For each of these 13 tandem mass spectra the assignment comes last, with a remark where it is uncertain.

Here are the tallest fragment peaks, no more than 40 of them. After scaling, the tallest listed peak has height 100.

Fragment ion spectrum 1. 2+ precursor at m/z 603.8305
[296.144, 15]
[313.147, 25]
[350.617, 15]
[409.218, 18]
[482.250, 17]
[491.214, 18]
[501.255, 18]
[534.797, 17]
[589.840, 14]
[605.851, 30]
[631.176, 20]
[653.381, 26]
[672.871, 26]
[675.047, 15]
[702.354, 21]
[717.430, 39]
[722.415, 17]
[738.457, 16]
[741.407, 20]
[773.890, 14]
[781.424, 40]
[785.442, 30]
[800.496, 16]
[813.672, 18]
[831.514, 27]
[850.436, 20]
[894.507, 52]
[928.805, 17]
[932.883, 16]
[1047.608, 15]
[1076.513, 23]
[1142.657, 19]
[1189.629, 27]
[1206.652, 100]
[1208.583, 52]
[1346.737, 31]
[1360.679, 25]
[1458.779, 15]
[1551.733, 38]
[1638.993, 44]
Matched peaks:
653.381	y_5
781.424	y_7
894.507	y_8
313.147	b_3
717.430	y_7-CH4SO
1206.652	precursor
Assignment: PSQIGAFVLM(ox)K
Confidence in the match: toss-up

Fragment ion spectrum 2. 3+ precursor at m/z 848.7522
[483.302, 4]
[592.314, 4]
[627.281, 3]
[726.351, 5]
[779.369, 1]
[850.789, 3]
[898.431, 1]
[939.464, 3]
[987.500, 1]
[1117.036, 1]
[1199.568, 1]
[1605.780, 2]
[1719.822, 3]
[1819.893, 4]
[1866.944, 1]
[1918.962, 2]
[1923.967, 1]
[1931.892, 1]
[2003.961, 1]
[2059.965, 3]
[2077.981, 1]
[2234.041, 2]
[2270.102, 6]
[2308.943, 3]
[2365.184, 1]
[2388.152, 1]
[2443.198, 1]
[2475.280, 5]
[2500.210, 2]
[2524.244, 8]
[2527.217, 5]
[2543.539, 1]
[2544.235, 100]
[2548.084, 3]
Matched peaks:
627.281	y_6
726.351	y_7
939.464	y_9
779.369	y_14^2
898.431	y_16^2
2003.961	y_18
1117.036	y_21^2
2443.198	y_23
987.500	b_10
592.314	b_12^2
1605.780	b_15
1719.822	b_16
2544.235	precursor
Assignment: TPLSAAAHTHPVYC(cam)VNVVGTQNAH
Confidence in the match: very likely
Modifications: carbamidomethylation on C14
Monoisotopic mass: 2543.2339 Da
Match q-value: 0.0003
Specificity: one end was not made by the enzyme

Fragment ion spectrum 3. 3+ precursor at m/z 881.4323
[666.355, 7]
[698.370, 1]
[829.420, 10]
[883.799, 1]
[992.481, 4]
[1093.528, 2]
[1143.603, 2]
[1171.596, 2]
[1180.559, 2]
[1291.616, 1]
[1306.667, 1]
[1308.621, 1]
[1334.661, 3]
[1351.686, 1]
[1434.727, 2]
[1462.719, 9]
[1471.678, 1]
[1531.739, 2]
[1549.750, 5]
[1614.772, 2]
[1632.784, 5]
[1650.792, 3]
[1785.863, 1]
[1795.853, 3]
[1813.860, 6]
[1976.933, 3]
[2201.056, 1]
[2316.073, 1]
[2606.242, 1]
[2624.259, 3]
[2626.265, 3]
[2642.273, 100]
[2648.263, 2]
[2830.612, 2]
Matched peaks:
666.355	y_6
992.481	y_8
1093.528	y_9
1180.559	y_10
1308.621	y_11
1471.678	y_12
2201.056	y_18
2316.073	y_19
1171.596	b_10
1334.661	b_11
1462.719	b_12
1549.750	b_13
1650.792	b_14
1813.860	b_15
1976.933	b_16
1531.739	b_13-H2O
1632.784	b_14-H2O
1795.853	b_15-H2O
1143.603	a_10
1306.667	a_11
1434.727	a_12
1785.863	a_15
2642.273	precursor
Assignment: VNIDHLHVGWYQSTYYGSFVTR
Confidence in the match: very likely
Modifications: none
Monoisotopic mass: 2641.2714 Da
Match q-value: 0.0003
Specificity: one end was not made by the enzyme

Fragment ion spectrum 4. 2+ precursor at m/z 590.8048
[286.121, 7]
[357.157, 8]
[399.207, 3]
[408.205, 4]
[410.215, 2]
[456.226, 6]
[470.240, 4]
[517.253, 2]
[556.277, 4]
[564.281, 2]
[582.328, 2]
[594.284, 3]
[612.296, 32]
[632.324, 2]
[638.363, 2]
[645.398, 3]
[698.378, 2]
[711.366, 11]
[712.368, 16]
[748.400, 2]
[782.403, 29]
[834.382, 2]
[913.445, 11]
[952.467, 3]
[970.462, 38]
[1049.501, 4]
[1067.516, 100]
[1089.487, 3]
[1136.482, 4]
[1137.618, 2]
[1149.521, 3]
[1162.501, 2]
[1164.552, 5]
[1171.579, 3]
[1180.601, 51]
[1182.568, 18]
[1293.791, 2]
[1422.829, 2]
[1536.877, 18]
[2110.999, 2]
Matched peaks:
408.205	y_4
612.296	y_6
711.366	y_7
782.403	y_8
913.445	y_9
970.462	y_10
1067.516	y_11
399.207	b_4
470.240	b_5
594.284	y_6-H2O
1049.501	y_11-H2O
1180.601	precursor
286.121	int(PGM)
357.157	int(PGMA)
456.226	int(PGMAV)
Assignment: LPGMAVGFSSSK
Confidence in the match: near certain
Modifications: none
Monoisotopic mass: 1179.5958 Da
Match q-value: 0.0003
Specificity: one end was not made by the enzyme

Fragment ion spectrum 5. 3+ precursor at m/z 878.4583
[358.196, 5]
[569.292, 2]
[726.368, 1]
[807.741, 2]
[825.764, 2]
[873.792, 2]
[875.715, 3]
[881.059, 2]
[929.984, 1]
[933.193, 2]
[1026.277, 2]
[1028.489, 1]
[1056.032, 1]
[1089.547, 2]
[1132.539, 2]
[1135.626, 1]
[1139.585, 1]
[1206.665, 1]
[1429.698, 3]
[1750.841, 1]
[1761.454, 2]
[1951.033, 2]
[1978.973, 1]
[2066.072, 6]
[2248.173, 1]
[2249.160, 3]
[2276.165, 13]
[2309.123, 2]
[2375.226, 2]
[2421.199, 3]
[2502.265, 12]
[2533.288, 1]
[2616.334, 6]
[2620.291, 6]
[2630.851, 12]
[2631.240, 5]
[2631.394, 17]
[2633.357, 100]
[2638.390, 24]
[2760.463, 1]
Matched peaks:
358.196	y_3
569.292	y_5
1978.973	y_17
2421.199	y_21
807.741	y_21^3
1951.033	b_17
2276.165	b_20
2502.265	b_22
2248.173	a_20
2633.357	precursor
2249.160	a_20 M+1
Assignment: VLLSLEHGVWAPNLHFHNPNPEI
Confidence in the match: toss-up

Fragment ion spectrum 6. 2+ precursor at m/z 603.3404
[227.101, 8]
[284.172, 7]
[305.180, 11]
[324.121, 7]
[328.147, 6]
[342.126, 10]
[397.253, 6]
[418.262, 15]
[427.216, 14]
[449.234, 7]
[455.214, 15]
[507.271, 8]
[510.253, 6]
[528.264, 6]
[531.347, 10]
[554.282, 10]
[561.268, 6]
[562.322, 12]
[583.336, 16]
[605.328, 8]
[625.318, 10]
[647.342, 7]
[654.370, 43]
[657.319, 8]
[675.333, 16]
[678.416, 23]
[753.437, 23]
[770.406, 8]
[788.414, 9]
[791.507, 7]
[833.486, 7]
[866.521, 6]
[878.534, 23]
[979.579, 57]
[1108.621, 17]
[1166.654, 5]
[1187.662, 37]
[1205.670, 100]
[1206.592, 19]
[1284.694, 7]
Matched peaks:
305.180	y_3
418.262	y_4
531.347	y_5
678.416	y_6
791.507	y_7
878.534	y_8
979.579	y_9
1108.621	y_10
227.101	b_2
328.147	b_3
528.264	b_5
675.333	b_6
788.414	b_7
510.253	b_5-H2O
657.319	b_6-H2O
770.406	b_7-H2O
1205.670	precursor
Assignment: PETSLFIIASK
Confidence in the match: near certain
Modifications: none
Monoisotopic mass: 1204.6703 Da
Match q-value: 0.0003
Specificity: one end was not made by the enzyme

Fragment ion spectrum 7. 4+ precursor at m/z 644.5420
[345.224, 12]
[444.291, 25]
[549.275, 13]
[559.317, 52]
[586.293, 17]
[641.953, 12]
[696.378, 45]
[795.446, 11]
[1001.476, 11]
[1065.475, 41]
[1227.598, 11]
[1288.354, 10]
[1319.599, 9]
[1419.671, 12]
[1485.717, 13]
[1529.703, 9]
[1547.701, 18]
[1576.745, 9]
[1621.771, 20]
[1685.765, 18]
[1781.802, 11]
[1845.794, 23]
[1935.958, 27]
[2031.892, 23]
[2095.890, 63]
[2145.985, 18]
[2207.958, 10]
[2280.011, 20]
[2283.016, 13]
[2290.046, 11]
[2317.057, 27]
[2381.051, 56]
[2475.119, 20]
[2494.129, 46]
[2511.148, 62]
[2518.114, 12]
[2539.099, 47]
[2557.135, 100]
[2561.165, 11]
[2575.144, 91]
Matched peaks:
345.224	y_3
444.291	y_4
559.317	y_5
696.378	y_6
795.446	y_7
586.293	y_10^2
1419.671	y_12
1685.765	y_14
1845.794	y_15
2095.890	y_17
2280.011	y_19
2381.051	y_20
2518.114	y_21
1621.771	y_14-CH4SO
1781.802	y_15-CH4SO
2031.892	y_17-CH4SO
2317.057	y_20-CH4SO
549.275	b_6-H2O
2575.144	precursor
Assignment: GHTAISYC(cam)HETM(ox)TGW(diox)VHDVLGR
Confidence in the match: very likely
Modifications: carbamidomethylation on C8, oxidation on M12 and dioxidation on W15
Monoisotopic mass: 2574.1380 Da
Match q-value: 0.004

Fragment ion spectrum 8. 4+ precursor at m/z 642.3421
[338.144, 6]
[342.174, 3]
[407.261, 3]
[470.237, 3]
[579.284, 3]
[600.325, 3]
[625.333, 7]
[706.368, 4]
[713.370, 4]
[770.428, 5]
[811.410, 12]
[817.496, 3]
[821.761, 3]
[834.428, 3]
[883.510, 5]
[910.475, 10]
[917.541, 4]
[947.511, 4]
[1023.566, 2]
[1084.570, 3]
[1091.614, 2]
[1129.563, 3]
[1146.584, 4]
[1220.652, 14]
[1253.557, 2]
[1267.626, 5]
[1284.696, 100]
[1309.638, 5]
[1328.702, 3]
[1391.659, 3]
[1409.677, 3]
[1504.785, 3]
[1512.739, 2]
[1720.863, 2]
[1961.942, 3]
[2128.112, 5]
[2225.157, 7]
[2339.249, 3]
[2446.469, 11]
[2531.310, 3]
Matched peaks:
407.261	y_3
917.541	y_8
1504.785	y_12
2128.112	y_17
2225.157	y_18
342.174	b_3
1512.739	b_12
1961.942	b_16
600.325	y_10-H2O^2
1146.584	b_10-NH3
Assignment: NNLPHHVHLTWYHTPNVVFIK
Confidence in the match: very likely
Modifications: none
Monoisotopic mass: 2565.3393 Da
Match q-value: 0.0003
Specificity: one end was not made by the enzyme

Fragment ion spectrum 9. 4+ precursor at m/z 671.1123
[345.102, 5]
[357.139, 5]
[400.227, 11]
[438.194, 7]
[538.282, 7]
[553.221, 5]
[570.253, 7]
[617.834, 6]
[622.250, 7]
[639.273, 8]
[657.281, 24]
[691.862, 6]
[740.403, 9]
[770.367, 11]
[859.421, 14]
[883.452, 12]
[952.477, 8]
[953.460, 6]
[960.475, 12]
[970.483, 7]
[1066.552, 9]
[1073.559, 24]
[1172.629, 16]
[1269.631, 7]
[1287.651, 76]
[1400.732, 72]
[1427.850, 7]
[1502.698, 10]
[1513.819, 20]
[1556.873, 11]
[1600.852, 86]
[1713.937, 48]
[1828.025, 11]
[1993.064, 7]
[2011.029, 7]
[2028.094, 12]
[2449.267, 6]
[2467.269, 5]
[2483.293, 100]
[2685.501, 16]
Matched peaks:
400.227	y_3
859.421	y_7
960.475	y_8
1073.559	y_9
1172.629	y_10
1287.651	y_11
1400.732	y_12
1513.819	y_13
1600.852	y_14
1713.937	y_15
2028.094	y_18
2483.293	y_23
1269.631	y_11-H2O
691.862	y_12-H2O^2
357.139	int(PGDS)
570.253	int(PGDSVN)
Assignment: VVPGDSVNSLLSILDVITGHQHPQR
Confidence in the match: near certain
Modifications: none
Monoisotopic mass: 2680.4297 Da
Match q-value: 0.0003
Specificity: one end was not made by the enzyme

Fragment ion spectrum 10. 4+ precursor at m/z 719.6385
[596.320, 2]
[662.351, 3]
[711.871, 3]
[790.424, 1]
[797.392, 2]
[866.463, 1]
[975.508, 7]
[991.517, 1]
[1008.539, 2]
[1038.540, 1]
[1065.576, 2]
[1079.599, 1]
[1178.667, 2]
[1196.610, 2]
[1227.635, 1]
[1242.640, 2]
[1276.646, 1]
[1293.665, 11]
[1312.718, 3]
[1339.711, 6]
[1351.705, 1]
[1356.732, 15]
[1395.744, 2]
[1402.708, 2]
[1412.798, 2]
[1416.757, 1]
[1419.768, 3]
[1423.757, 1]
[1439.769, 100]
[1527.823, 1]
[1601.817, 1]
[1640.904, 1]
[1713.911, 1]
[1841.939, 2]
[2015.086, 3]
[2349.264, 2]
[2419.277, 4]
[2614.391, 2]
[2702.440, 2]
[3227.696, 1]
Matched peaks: -
Assignment: no reliable match

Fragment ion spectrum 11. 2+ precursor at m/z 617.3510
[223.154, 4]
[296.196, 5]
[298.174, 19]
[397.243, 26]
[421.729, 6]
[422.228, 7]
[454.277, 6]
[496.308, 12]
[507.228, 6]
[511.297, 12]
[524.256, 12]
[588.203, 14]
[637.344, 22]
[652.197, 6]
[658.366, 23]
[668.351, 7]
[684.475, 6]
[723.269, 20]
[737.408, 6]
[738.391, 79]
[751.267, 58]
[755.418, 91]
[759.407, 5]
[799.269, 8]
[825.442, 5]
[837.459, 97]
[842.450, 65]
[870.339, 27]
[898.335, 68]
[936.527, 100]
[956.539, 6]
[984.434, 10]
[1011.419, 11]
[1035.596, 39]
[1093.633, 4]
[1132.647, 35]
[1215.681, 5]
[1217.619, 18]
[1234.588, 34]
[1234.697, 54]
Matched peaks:
524.256	y_3
637.344	y_4
738.391	y_5
837.459	y_6
936.527	y_7
1035.596	y_8
1132.647	y_9
298.174	b_3
397.243	b_4
496.308	b_5
507.228	y_3-NH3
296.196	int(PVV)
Assignment: TPVVVTLWYR
Confidence in the match: near certain
Modifications: none
Monoisotopic mass: 1232.6917 Da
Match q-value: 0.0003
Specificity: one end was not made by the enzyme

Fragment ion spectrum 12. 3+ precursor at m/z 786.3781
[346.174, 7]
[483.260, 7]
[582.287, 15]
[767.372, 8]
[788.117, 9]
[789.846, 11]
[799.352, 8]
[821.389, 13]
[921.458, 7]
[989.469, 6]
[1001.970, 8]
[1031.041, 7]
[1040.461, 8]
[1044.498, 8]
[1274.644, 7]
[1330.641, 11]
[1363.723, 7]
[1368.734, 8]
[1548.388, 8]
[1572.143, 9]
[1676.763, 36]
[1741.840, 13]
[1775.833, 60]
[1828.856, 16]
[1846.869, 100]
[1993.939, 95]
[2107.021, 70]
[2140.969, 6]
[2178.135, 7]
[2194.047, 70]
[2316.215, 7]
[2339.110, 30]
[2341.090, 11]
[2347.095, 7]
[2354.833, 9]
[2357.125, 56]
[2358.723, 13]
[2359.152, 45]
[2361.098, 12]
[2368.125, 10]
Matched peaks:
1040.461	y_9
1676.763	y_15
1775.833	y_16
1846.869	y_17
1993.939	y_18
2107.021	y_19
2194.047	y_20
582.287	b_5
1828.856	y_17-H2O
346.174	b_3-H2O
1044.498	b_19-NH3^2
2357.125	precursor
Assignment: YSLFAVVNHQGTLESGHYTSF
Confidence in the match: toss-up

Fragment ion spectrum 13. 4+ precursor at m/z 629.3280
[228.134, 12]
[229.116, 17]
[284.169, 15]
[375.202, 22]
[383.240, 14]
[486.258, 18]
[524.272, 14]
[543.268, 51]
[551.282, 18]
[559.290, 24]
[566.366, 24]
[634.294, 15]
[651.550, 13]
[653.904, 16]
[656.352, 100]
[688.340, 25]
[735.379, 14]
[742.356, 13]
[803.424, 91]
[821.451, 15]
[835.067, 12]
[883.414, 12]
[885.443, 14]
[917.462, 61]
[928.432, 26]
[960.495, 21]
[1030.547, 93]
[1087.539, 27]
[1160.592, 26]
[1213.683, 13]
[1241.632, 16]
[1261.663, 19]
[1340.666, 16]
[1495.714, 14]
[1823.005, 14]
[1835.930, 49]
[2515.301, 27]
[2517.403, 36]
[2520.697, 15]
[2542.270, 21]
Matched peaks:
551.282	y_4
688.340	y_5
1087.539	y_9
885.443	y_7-NH3
1495.714	y_14-NH3
1835.930	y_17-NH3
Assignment: AMKAVC(cam)VLKGDGPVQGTIHFEQK as its M+1 isotope
Confidence in the match: toss-up
Also possible: AMKAVC(cam)VLKGDGPVQ(deam)GTIHFEQK [long shot]
A deamidated peptide is hard to tell from a heavier isotope of the unmodified one.

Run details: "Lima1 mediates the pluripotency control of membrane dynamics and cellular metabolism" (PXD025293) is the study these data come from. Sample source (organism): Mus musculus. Proteolytic enzyme: trypsin. The instrument used was timsTOF Pro. Fragment peaks have been charge-reduced to 1+ wherever their charge could be determined.